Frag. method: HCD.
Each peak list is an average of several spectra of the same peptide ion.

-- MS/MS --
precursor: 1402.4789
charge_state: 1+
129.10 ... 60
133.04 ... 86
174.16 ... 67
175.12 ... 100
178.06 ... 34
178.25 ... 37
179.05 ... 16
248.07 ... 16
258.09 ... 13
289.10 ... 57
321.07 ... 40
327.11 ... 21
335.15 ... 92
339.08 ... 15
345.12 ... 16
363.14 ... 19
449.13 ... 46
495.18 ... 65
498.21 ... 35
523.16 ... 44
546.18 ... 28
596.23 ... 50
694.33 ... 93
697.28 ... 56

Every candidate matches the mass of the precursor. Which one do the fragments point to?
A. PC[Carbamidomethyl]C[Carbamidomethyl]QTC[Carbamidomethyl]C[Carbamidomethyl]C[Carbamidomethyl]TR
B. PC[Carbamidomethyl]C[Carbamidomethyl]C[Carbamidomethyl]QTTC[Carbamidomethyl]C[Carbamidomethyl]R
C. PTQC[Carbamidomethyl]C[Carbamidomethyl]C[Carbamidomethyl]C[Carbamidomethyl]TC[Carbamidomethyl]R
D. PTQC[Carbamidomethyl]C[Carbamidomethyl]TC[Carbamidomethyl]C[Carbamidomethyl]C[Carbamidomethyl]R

B

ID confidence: confident, 99%
Fragment annotation:
y1+ +R 175.12
y2+ +C[Carbamidomethyl] 335.15
y3+ +C[Carbamidomethyl] 495.18
y4+ +T 596.23
y5+ +T 697.28
b2+ +PC[Carbamidomethyl] 258.09
TTC[Carbamidomethyl]-H2O internal 345.12
TTC[Carbamidomethyl] internal 363.14
C[Carbamidomethyl]C[Carbamidomethyl]Q internal 449.13
TTC[Carbamidomethyl]C[Carbamidomethyl] internal 523.16
imm. C(cam) 133.04